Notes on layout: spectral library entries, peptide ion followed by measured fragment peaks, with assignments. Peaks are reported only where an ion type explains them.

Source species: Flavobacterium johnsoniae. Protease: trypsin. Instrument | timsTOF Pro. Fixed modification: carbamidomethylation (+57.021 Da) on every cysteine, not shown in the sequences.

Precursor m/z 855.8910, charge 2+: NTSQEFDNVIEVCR
335.148 <236> = y2+, 345.141 <73> = internal SQE, 543.210 <62> = b5-NH3+, 560.230 <341> = b5+, 563.261 <361> = y4+,
676.343 <493> = y5+, 704.828 <81> = y11++, 739.344 <85> = y12-H2O++, 748.344 <54> = y12++, 775.407 <142> = y6+,
798.872 <106> = y13++, 889.464 <217> = y7+, 1004.484 <260> = y8+, 1018.425 <84> = b9-NH3+, 1035.445 <68> = b9+,
1151.538 <534> = y9+, 1280.604 <175> = y10+, 1710.776 <999> = precursor+
Match probability: 99%

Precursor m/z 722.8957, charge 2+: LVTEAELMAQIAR
231.099 <130> = internal TE, 296.197 <196> = b3-H2O+, 314.210 <128> = b3+, 330.128 <104> = internal EAE, 443.248 <97> = b4+,
558.335 <496> = y5+, 625.323 <192> = b6-H2O+, 689.377 <999> = y6+, 802.451 <441> = y7+, 913.494 <119> = y8-H2O+,
931.507 <578> = y8+, 1002.547 <315> = y9+, 1131.589 <335> = y10+, 1232.627 <725> = y11+
Match probability: 99%

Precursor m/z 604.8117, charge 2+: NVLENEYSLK
260.196 <41> = y2+, 327.200 <82> = b3+, 347.233 <73> = y3+, 357.176 <52> = internal LEN, 486.218 <42> = internal LENE,
510.293 <95> = y4+, 639.338 <40> = y5+, 681.321 <41> = b6-H2O+, 753.378 <188> = y6+, 882.422 <465> = y7+,
995.506 <999> = y8+
Match probability: 99%

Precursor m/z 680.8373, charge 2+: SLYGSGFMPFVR
221.091 <77> = internal YG, 277.154 <32> = internal LY, 308.123 <24> = internal YGS, 364.184 <53> = b3+, 421.206 <48> = b4+,
461.726 <26> = y8-H2O++, 462.233 <83> = y8-NH3++, 508.237 <81> = b5+, 518.307 <773> = y4+, 649.351 <394> = y5+,
684.333 <52> = a7+, 694.330 <22> = b7-H2O+, 712.325 <138> = b7+, 796.415 <278> = y6+, 825.353 <31> = b8-H2O+,
843.363 <42> = b8+, 853.441 <334> = y7+, 940.473 <457> = y8+, 979.483 <74> = y9-H2O+, 997.492 <999> = y9+,
1142.544 <352> = y10-H2O+, 1160.551 <754> = y10+
Match probability: 99%